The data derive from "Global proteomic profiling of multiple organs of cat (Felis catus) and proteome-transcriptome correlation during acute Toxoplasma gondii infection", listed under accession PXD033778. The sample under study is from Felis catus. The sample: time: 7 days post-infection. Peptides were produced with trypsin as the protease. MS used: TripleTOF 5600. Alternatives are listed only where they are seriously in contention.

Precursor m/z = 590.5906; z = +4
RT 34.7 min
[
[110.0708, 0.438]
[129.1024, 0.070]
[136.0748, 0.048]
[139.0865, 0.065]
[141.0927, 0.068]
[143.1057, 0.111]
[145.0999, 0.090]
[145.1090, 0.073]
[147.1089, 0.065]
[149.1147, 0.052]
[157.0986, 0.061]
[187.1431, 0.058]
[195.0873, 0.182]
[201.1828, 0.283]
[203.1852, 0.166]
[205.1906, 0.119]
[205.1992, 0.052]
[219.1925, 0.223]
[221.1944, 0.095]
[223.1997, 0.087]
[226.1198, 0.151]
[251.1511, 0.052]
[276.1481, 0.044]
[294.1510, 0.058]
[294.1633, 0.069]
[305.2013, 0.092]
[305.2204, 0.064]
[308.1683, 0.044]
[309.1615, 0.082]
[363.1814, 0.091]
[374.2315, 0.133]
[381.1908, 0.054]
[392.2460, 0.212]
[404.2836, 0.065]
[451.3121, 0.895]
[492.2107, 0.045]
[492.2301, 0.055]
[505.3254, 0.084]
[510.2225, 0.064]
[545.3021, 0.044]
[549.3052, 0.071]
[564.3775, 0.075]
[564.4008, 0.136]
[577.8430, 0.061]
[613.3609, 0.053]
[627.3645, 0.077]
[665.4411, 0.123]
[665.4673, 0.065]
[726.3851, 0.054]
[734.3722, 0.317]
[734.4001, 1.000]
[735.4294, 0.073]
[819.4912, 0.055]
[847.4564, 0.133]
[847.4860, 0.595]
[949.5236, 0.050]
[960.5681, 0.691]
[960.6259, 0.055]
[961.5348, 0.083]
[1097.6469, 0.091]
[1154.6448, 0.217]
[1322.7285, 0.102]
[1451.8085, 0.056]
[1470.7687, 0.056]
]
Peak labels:
- 110.0708: Imm-H
- 129.1024: int(GV-CO)
- 157.0986: int(GV)
- 195.0873: int(HG)
- 226.1198: int(PQ)
- 251.1511: int(IH)
- 381.1908: int(HGVS)
- 392.2460: b1
- 451.3121: y1
- 505.3254: b2
- 545.3021: y7-NH3++
- 564.4008: y2
- 627.3645: b10++
- 665.4411: y3
- 726.3851: b12-H2O++
- 734.4001: b5
- 819.4912: a6
- 847.4860: b6
- 960.5681: b7
- 1097.6469: b8
- 1154.6448: b9
- 1322.7285: b11-H2O
- 1451.8085: b12-H2O
Best match: [iTRAQ8plex]-SLGGDIIHGVSEPQTLK[iTRAQ8plex]
Certainty: secure
PTMs: an iTRAQ 8-plex tag on the N-terminus and an iTRAQ 8-plex tag on K17
Theoretical neutral mass: 2358.3368 Da
Mass error: -1.5 ppm
Share of listed intensity explained: 60%
Bond coverage: 11 of 16
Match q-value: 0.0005
Protein: Intercellular adhesion molecule N-terminal domain-containing protein (ICAM2, A0ABI7ZU06)
Position in protein: 239-255
Observed mass: 2358.333 Da
Stretches of unproven order: G3-D5, S11-Q14